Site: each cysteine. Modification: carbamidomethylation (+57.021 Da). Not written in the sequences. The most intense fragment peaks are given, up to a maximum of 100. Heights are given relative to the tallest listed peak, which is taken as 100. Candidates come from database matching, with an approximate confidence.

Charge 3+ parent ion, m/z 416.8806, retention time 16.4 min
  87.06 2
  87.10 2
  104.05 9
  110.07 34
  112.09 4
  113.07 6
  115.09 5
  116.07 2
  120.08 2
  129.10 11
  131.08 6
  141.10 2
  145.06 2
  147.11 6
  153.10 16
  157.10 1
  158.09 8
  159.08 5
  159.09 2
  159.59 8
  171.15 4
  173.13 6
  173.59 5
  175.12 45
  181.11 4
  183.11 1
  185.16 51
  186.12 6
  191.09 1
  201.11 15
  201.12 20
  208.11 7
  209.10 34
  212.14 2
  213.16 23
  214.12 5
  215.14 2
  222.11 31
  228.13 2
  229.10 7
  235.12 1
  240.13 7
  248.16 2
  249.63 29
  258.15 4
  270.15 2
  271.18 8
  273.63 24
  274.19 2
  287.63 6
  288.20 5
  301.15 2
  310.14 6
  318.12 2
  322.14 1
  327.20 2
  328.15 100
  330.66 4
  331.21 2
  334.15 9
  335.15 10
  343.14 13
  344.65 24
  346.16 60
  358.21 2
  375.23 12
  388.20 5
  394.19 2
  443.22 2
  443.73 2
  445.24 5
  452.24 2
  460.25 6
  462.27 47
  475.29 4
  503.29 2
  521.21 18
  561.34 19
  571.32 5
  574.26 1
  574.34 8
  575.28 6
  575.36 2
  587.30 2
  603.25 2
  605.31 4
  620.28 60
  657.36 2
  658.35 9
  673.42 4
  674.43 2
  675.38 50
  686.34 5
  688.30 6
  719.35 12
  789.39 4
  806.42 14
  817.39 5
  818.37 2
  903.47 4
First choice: HAHPMNVSSLR (0.99)
Modifications: none
Elemental formula: C52H85N19O15S
Calculated mass: 1247.6193 Da
Precursor mass error: +0.5 ppm
Measured neutral mass: 1247.620 Da
Residues whose order the peaks leave open: H1-A2
Fragment matches:
* 175.12 = y1
* 288.20 = y2
* 375.23 = y3
* 462.27 = y4
* 561.34 = y5
* 675.38 = y6
* 806.42 = y7
* 903.47 = y8
* 452.24 = y8(2+)
* 209.10 = b2
* 346.16 = b3
* 173.59 = b3(2+)
* 443.22 = b4
* 222.11 = b4(2+)
* 574.26 = b5
* 287.63 = b5(2+)
* 688.30 = b6
* 344.65 = b6(2+)
* 394.19 = b7(2+)
* 158.09 = y1-17
* 271.18 = y2-17
* 358.21 = y3-17
* 445.24 = y4-17
* 657.36 = y6-18
* 658.35 = y6-17
* 789.39 = y7-17
* 443.73 = y8-17(2+)
* 191.09 = b2-18
* 328.15 = b3-18
* 181.11 = a2
* 173.13 = internal SL-28
* 183.11 = internal SL-18
* 186.12 = internal NV-28
* 201.11 = internal PM-28
* 201.12 = internal SL
* 214.12 = internal NV
* 229.10 = internal PM
* 235.12 = internal HP
* 343.14 = internal PMN
* 87.06 = imm(N)
* 104.05 = imm(M)
* 110.07 = imm(H)
* 112.09 = imm(R-17)

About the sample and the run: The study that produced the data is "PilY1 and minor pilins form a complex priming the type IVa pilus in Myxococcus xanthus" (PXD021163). The specimen is from Myxococcus xanthus DK 1622. Sample conditions: strain: DK1622 derivative. Protein digestion was performed with trypsin. The data come from Q Exactive.